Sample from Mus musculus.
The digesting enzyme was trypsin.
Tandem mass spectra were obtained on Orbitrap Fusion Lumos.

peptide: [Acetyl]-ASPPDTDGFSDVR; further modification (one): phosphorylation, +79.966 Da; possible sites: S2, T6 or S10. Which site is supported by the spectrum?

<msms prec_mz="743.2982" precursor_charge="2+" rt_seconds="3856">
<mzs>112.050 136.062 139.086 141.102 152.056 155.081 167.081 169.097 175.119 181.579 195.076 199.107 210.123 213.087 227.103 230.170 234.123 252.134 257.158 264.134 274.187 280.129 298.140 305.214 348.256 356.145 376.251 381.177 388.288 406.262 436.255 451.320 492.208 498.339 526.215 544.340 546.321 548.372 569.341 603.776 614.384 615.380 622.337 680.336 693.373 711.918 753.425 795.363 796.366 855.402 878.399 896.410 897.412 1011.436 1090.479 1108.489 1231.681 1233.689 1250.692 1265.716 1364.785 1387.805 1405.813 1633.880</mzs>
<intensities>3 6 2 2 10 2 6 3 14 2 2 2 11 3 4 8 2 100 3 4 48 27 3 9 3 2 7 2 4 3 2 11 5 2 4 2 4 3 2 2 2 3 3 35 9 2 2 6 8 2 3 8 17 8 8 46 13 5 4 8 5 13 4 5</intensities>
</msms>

Looking at y8 at 896.410, y9 at 1011.436 and y10 at 1108.489, the match is with S2, not with T6. A fit to y6 at 680.336, y9 at 1011.436 and y10 at 1108.489 is obtained with S2 and not with S10. The modification is assigned to S2: [Acetyl]-AS[Phospho]PPDTDGFSDVR.

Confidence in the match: near certain, 99%
Peak assignments:
- y1, 175.12
- y2-NH3, 257.16
- y2, 274.19
- b3-H3PO4, 280.13
- b5-H3PO4, 492.21
- int(PPDTD), 526.22
- y6, 680.34
- y7, 795.36
- y8-H2O, 878.40
- y8, 896.41
- y9, 1011.44
- y10-H2O, 1090.48
- y10, 1108.49